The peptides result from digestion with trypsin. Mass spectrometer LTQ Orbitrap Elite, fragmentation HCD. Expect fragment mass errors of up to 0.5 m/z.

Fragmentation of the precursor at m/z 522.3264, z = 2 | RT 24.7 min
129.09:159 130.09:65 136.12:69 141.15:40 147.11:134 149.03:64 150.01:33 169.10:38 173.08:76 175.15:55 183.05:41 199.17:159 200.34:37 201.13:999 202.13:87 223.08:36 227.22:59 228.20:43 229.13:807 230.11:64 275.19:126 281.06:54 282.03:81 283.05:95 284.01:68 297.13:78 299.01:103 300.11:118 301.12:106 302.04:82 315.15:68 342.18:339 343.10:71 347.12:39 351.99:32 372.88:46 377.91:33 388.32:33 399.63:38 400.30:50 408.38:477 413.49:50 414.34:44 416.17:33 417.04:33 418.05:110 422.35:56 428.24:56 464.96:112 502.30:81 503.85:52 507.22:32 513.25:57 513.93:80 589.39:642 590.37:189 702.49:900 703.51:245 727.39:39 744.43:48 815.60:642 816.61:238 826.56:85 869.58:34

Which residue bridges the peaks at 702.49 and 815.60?
The observed gap, 113.11, agrees with the residue mass of leucine or isoleucine (L/I), 113.08.

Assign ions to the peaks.
147.11 = y1 +K | 275.19 = y2 +K | 388.32 = y3 +I | 502.30 = y4 +N | 589.39 = y5 +S | 702.49 = y6 +I | 815.60 = y7 +L | 408.38 = y7 2+ | 464.96 = y8 2+ +L | 229.13 = b2 +DL | 342.18 = b3 +L | 129.09 = y1-H2O | 201.13 = a2 | 869.58 = a8 | 590.37 = y5 13C | 703.51 = y6 13C | 816.61 = y7 13C

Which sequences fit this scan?
DLLISNIKK
Estimated confidence: firm, 99%

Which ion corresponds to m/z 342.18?
That peak, m/z 342.18, is b3: the first 3 residues (DLL), charge 1+.

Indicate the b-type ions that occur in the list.
b2 and b3.